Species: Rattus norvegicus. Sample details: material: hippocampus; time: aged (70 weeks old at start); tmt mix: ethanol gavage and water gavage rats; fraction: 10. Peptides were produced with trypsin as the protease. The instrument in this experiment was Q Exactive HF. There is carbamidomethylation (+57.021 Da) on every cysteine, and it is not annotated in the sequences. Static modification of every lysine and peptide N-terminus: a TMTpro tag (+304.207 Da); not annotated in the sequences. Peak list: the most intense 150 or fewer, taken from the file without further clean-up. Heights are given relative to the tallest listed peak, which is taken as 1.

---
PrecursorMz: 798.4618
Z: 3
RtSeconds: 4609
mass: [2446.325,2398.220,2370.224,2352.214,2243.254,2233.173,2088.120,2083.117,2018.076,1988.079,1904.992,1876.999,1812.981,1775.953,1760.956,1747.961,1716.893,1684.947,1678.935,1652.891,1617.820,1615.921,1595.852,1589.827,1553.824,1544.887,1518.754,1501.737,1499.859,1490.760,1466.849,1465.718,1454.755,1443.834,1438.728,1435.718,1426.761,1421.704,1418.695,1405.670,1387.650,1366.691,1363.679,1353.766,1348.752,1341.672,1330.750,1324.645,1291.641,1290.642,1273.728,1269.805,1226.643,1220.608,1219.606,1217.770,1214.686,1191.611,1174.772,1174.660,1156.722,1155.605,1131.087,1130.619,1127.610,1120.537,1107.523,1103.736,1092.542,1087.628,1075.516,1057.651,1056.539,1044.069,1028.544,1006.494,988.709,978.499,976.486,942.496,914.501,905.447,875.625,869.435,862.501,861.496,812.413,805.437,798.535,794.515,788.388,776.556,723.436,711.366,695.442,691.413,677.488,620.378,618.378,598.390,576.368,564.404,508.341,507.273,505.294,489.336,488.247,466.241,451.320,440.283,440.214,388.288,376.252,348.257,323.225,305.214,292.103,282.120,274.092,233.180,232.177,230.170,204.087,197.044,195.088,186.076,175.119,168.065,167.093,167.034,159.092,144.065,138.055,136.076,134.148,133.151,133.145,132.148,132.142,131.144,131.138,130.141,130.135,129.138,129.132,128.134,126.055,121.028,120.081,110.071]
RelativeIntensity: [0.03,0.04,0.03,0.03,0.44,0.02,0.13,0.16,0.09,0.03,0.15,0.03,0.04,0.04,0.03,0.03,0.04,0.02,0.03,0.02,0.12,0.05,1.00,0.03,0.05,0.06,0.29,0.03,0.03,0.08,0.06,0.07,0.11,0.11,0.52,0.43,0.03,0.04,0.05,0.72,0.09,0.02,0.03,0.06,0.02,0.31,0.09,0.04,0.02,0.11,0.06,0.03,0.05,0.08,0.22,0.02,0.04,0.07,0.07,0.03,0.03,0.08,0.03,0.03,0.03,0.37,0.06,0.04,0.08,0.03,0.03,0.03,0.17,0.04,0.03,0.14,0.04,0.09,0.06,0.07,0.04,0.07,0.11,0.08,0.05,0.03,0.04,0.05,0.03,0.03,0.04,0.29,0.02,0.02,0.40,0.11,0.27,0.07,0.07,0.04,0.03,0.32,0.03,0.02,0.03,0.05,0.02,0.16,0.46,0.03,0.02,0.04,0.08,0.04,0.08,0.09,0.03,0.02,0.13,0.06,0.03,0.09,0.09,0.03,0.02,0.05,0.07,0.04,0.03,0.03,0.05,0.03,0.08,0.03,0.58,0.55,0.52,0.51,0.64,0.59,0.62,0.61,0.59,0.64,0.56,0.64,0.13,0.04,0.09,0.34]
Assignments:
  1405.670 b(11)+
  128.134 reporter ion
  129.138 reporter ion
  132.142 reporter ion
  131.138 reporter ion
  130.141 reporter ion
  130.135 reporter ion
  131.144 reporter ion
  134.148 reporter ion
  129.132 reporter ion
  133.151 reporter ion
  133.145 reporter ion
  132.148 reporter ion
  451.320 y(1)+
  1120.537 b(8)+
  110.071 imm(H)
  564.404 y(2)+
  1341.672 b(11)-CH4SO+
  1518.754 b(12)+
  776.556 y(4)+
  677.488 y(3)+
  1219.606 b(9)+
  1056.539 b(8)-CH4SO+
  1006.494 b(7)+
  1617.820 b(13)+
  875.625 y(5)+
  1454.755 b(12)-CH4SO+
  1290.642 b(10)+
  305.214 tag ion
  978.499 a(7)+
  1387.650 b(11)-H2O+
  1155.605 b(9)-CH4SO+
  1490.760 a(12)+
  1092.542 a(8)+
  869.435 b(6)+
  1220.608 b(9)+ isotope
  1191.611 a(9)+
  942.496 b(7)-CH4SO+
  1174.772 y(8)+
  1553.824 b(13)-CH4SO+
  1226.643 b(10)-CH4SO+
  805.437 b(6)-CH4SO+
  1103.736 y(7)+
  988.709 y(6)+
  812.413 b(5)+
  1716.893 b(14)+
  1501.737 b(12)-NH3+
  1589.827 a(13)+
  1291.641 b(10)+ isotope
  711.366 b(4)+
  1652.891 b(14)-CH4SO+
Proposed peptide: GTM(ox)TTGHNVADLVVILK (confidence 0.99)
Modifications: oxidation on M3; Elemental formula: C93[13C]14H183N23[15N]4O31S; Calculated mass: 2392.3645 Da; Precursor error: -0.4 ppm; Intensity explained: 63%; Cleavages seen: 13 of 16; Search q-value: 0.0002; Precursor neutral mass: 2392.364 Da; Order not fixed by the main ion series: G1-T4